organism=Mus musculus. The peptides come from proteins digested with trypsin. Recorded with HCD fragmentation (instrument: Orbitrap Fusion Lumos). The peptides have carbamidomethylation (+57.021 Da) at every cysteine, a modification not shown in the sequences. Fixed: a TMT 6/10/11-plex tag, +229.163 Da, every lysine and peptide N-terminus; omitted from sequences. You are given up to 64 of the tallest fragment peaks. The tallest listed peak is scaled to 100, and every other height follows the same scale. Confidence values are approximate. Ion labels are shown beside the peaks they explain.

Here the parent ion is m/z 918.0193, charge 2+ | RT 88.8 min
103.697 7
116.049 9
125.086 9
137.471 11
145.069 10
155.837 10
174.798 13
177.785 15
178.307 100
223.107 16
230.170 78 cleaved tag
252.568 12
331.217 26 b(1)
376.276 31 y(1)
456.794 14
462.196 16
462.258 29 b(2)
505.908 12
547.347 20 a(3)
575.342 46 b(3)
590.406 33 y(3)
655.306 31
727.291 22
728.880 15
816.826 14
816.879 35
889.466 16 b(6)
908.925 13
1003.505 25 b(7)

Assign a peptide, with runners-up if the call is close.
1. TMLAENNLETLK (prob. 0.99)

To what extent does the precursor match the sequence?
The theoretical value, m/z 918.0211, yields a relative error of -1.9 ppm.

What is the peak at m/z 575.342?
What appears at m/z 575.342 is b(3), namely the first 3 residues (TML), charge 1+.

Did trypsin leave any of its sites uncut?
No.